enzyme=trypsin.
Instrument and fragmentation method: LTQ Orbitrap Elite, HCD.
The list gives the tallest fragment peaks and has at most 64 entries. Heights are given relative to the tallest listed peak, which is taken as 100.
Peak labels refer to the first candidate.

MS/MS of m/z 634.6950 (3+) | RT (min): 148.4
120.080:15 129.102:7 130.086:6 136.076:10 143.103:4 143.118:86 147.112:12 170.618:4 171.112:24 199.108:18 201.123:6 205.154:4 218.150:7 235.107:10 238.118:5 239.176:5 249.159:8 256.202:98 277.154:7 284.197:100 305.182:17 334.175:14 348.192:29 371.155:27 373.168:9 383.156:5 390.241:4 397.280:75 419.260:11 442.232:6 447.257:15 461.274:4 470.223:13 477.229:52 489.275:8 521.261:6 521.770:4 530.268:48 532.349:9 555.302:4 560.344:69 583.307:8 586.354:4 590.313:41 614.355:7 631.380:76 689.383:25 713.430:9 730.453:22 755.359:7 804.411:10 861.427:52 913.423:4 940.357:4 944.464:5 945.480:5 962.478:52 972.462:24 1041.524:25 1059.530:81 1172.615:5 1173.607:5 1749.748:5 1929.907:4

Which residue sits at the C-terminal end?
The residue is lysine (K).

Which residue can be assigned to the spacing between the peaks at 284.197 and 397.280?
Measured gap 113.083 versus residue mass 113.084: a match to leucine or isoleucine (L/I).

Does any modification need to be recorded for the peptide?
Yes, carbamidomethylation on the N-terminus.

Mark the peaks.
- b2, 284.197
- a2, 256.202
- a1, 143.118
- y11, 1059.530
- b5, 631.380
- b3, 397.280
- b4, 560.344
- y10, 962.478
- y5, 477.229
- y9, 861.427
- y11^2, 530.268
- y6, 590.313
- int(IYA), 348.192
- int(PTGD), 371.155
- y7, 689.383
- y11-H2O, 1041.524
- b1, 171.112
- b6, 730.453
- int(PT), 199.108
- y3, 305.182
- int(IYAV), 447.257
- int(YAV), 334.175
- int(PTGDV), 470.223
- y1, 147.112
- Imm-Y, 136.076
- int(YA), 235.107
- y8, 804.411
- int(TGDV), 373.168
- a4, 532.349
- int(PTGDVI), 583.307
- int(IY-CO), 249.159
- int(IY), 277.154
- y1-H2O, 129.102
- y2, 218.150
- y11-H2O^2, 521.261
- y1-NH3, 130.086
- y2-NH3, 201.123
- y10-H2O, 944.464
- y12, 1172.615
- int(LIY), 390.241
- int(LIYA), 461.274

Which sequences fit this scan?
(cam)-LLIYAVLPTGDVIGDSAK
Confidence: 90%
Other possibilities: none